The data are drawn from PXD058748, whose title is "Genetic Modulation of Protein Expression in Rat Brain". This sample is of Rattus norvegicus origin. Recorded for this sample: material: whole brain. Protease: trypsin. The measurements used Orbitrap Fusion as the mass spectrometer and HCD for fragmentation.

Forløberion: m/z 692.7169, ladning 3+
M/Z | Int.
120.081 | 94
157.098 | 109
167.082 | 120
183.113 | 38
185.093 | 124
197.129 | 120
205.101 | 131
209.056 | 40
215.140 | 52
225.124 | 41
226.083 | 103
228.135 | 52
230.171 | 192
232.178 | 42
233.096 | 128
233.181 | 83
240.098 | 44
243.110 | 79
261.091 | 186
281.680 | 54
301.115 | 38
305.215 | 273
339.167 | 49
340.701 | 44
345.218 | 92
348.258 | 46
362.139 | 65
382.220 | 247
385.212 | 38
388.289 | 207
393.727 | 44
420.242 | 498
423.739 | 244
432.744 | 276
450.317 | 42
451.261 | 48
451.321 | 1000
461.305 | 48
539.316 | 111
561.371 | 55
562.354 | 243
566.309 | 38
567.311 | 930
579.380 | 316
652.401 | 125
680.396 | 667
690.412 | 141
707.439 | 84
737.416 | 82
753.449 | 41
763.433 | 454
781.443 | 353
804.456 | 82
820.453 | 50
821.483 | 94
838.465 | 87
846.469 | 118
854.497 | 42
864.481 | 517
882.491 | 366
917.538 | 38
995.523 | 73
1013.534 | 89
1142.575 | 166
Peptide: [+304.2071]-DFLTTMELNQQK[+304.2071] (prob. 99%)
Precursor mass error: +3.4 ppm | Backbone bonds with an ion: 11 of 11 | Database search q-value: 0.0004
Fragment ions: {"y1": 451.321, "y2": 579.380, "y3": 707.439, "y4": 821.483, "b1": 420.242, "b2": 567.311, "b3": 680.396, "b4": 781.443, "b5": 882.491, "b6": 1013.534, "b7": 1142.575, "y2-H2O": 561.371, "y2-NH3": 562.354, "y2-NH3++": 281.680, "y3-NH3": 690.412, "y4-NH3": 804.456, "y5-NH3": 917.538, "b4-H2O": 763.433, "b5-H2O": 864.481, "b6-H2O": 995.523, "a2": 539.316, "a3": 652.401, "a4": 753.449, "a5": 854.497, "internal LT-H2O": 197.129, "internal TM-CO": 205.101, "internal LT": 215.140, "internal LN": 228.135, "internal TM": 233.096, "internal NQ": 243.110, "internal ME": 261.091, "internal TME": 362.139, "Imm-F": 120.081, "intact tag": 305.215}